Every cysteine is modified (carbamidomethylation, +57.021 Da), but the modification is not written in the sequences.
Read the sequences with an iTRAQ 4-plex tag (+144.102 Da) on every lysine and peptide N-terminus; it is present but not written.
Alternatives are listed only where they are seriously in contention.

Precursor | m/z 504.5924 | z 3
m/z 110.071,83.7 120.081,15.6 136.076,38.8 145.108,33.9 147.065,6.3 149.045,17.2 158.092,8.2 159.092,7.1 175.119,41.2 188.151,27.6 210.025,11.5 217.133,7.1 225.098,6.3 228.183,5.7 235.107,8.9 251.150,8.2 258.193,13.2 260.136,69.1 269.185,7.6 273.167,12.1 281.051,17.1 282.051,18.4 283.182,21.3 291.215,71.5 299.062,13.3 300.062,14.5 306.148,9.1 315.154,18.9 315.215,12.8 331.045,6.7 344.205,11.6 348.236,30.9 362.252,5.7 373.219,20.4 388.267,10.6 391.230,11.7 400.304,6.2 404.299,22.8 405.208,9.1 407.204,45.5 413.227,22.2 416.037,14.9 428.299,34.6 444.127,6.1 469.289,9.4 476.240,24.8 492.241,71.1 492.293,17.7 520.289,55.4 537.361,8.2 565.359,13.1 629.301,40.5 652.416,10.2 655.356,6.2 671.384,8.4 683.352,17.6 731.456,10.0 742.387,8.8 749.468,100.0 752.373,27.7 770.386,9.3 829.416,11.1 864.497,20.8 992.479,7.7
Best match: DFIYSLHSTER
Certainty: secure
PTMs: only the fixed ones | Molecular formula: C65[13C]3H102N17[15N]O21 | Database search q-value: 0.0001 | Protein match: Transmembrane protein 65 (Tmem65, Q4VAE3) | Position in protein: 68-78 | Stretches of unproven order: T9-E10
Peak annotations: 175.119 is y1, 405.208 is y3, 492.241 is y4, 629.301 is y5, 315.154 is y5(2+), 742.387 is y6, 829.416 is y7, 992.479 is y8, 260.136 is b1, 407.204 is b2, 520.289 is b3, 683.352 is b4, 770.386 is b5, 158.092 is y1-NH3, 306.148 is y5-H2O(2+), 752.373 is b5-H2O, 492.293 is a3, 655.356 is a4, 225.098 is int(HS), 251.150 is int(LH), 110.071 is imm(H), 120.081 is imm(F), 136.076 is imm(Y), 145.108 is intact tag

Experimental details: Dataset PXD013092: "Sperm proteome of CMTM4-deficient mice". The sample analysed here came from Mus musculus. The sample: material: sperm; itraq mix: Cmtm4 knockout and wild type. Peptides were produced with trypsin as the protease. Source instrument: Q Exactive.